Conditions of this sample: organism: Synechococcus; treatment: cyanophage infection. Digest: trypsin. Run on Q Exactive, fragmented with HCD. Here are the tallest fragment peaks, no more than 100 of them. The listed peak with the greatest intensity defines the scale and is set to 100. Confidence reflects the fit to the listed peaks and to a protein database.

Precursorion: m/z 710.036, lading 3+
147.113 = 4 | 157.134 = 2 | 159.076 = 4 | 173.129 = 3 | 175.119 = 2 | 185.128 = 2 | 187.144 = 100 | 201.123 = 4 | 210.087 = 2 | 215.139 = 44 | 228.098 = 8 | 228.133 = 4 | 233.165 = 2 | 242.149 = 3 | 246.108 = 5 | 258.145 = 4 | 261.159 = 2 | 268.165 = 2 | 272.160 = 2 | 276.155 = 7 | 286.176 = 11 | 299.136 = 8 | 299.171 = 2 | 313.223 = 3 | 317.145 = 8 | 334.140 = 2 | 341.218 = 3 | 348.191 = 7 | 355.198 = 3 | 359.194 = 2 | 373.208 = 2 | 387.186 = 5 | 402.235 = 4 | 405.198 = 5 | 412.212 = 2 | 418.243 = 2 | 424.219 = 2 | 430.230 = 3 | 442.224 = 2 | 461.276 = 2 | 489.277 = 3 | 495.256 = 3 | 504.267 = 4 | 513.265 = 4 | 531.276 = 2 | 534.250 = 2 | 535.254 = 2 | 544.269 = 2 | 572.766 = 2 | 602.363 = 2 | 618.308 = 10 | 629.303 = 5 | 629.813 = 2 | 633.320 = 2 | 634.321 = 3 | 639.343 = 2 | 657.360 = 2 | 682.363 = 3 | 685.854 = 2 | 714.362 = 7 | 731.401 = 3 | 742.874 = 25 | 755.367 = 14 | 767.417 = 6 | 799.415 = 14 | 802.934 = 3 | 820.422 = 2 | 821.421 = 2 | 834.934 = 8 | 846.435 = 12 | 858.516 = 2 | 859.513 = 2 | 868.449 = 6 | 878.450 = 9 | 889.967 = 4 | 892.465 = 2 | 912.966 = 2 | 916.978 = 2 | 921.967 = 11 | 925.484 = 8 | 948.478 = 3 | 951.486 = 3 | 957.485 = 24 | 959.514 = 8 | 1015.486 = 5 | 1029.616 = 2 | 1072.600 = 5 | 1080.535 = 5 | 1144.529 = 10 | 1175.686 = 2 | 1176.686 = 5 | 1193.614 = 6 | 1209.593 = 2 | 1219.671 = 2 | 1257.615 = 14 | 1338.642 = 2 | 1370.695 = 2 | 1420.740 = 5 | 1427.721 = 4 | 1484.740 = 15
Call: unidentified
Precursor neutral mass: 2127.086 Da